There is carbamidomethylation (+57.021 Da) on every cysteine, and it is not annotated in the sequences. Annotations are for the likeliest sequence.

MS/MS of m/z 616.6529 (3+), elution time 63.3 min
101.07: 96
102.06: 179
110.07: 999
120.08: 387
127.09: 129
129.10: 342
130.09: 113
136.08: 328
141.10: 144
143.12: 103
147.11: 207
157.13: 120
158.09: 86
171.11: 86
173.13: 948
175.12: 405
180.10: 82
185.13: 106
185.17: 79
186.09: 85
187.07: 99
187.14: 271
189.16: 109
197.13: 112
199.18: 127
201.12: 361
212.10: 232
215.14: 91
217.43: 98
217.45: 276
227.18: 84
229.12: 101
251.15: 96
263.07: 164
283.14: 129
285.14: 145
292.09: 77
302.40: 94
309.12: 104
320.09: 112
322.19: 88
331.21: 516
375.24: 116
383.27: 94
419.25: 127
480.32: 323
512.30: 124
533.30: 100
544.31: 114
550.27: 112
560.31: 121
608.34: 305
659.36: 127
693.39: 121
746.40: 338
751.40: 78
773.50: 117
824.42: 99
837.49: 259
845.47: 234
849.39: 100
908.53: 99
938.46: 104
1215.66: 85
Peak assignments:
* 110.07 = Imm-H
* 173.13 = a2
* 175.12 = y1
* 120.08 = Imm-F
* 201.12 = b2
* 746.40 = y6
* 608.34 = y10²⁺
* 845.47 = y7
* 263.07 = int(M[Oxidation]D)
* 285.14 = int(FH)
* 659.36 = y5
* 512.30 = y4
* 693.39 = y12²⁺
* 375.24 = y3
* 544.31 = y8²⁺
* 320.09 = int(M[Oxidation]DG)
* 143.12 = int(GL-CO)
* 824.42 = y14²⁺
* 158.09 = y1-NH3
* 171.11 = int(GL)
* 1215.66 = y10
Suggested sequence: SLM[Oxidation]DGLGAK[GG]VSFHSLR [confident]
PTMs: oxidation on M3 and a diglycine remnant of ubiquitin on K9
Chemical formula: C79H130N24O25S
Calculated mass: 1846.9360 Da
Intensity explained: 46%
Backbone bonds with an ion: 10 of 15
From protein: Protocadherin Fat 1 (FAT1, Q14517)
Position in protein: 629-644
Precursor neutral mass: 1846.937 Da
Residues whose order the peaks leave open: S1-L2, M3-D4, G5-L6, G7-A8, S14-L15

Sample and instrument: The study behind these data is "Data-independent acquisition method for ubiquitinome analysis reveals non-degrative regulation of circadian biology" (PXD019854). Biological source: Homo sapiens. Sample details: strain: U2OS; material: cells; treatment: MG132 (proteasome inhibitor); dose: 10 µM; time: 4 h; medium: DMEM with 10% fetal bovine serum; extract: diGly (K-ε-GG) antibody enrichment; fraction: pool P2. Enzyme used for proteolysis: trypsin. Which instrument and fragmentation? Q Exactive and HCD.